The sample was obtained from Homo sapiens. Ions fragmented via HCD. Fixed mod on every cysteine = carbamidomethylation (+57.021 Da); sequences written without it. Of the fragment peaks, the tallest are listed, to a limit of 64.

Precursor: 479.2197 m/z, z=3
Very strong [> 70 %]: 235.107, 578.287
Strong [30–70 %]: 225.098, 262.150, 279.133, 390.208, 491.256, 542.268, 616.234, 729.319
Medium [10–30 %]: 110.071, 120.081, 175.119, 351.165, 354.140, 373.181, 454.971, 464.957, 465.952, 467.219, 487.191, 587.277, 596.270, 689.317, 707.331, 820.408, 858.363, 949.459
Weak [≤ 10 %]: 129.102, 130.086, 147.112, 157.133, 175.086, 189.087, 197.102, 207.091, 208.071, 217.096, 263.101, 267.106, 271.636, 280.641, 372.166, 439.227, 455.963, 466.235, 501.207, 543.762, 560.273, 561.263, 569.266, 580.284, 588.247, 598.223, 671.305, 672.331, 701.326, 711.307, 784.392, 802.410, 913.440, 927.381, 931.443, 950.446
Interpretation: DFSHELESTQSR [99%]
Modifications: none | Calculated monoisotopic mass: 1434.6375 Da | Precursor mass error: -0.2 ppm | Intensity explained: 72% | Bonds covered: 10 of 11 | Precursor neutral mass: 1434.637 Da | Order taken from the database: D1-F2
Assignments:
- 110.071: immonium H
- 120.081: immonium F
- 175.119: y1
- 189.087: internal ST
- 197.102: internal SH-CO
- 225.098: internal SH
- 235.107: a2
- 262.150: y2
- 263.101: b2
- 267.106: internal HE
- 280.641: y5-H2O²⁺
- 354.140: internal SHE
- 372.166: internal FSH
- 373.181: y3-NH3
- 390.208: y3
- 487.191: b4
- 491.256: y4
- 501.207: internal FSHE
- 543.762: y9²⁺
- 560.273: y5-H2O
- 561.263: y5-NH3
- 578.287: y5
- 587.277: y10²⁺
- 598.223: b5-H2O
- 616.234: b5
- 689.317: y6-H2O
- 701.326: a6
- 707.331: y6
- 711.307: b6-H2O
- 729.319: b6
- 802.410: y7-H2O
- 820.408: y7
- 858.363: b7
- 927.381: b8-H2O
- 931.443: y8-H2O
- 949.459: y8